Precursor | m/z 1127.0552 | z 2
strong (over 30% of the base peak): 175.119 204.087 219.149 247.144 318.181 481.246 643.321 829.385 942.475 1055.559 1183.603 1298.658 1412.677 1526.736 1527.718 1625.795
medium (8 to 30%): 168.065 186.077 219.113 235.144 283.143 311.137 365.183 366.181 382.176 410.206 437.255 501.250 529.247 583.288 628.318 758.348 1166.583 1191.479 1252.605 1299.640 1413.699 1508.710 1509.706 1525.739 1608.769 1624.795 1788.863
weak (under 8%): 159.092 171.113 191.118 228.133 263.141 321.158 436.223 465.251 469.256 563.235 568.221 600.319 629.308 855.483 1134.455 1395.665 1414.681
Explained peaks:
175.119	y1 +R
469.256	y3 +FF
643.321	y5 +SS
758.348	y6 +D
829.385	y7 +A
942.475	y8 +I
1055.559	y9 +L
1183.603	y10 +Q
1298.658	y11 +N[Deamidated]
1412.677	y12 +N
1526.736	y13 +N
1625.795	y14 +V
1788.863	y15 +Y
247.144	b2 +VF
318.181	b3 +A
465.251	b4 +F
628.318	b5 +Y
1166.583	y10-17
1395.665	y12-17
1508.710	y13-18
1509.706	y13-17
1608.769	y14-17
219.149	a2
437.255	a4
600.319	a5
191.118	internal-FA-28
219.113	internal-FA
235.144	internal-YV-28
263.141	internal-YV
283.143	internal-FY-28
311.137	internal-FY
366.181	internal-FAF
382.176	internal-AFY
410.206	internal-FYV
481.246	internal-AFYV
529.247	internal-FAFY
Sequence: VFAFYVNNN[Deamidated]QLIADSSFFR
How sure: good, 95%
Modified residues: deamidation on N9; Monoisotopic mass: 2252.0902 Da; Share of listed intensity explained: 76%; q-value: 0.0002; Observed mass: 2252.096 Da

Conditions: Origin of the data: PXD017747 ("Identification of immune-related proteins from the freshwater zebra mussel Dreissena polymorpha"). Material from Dreissena polymorpha was analysed. The enzyme used for digestion was trypsin. Spectrometer: Q Exactive HF.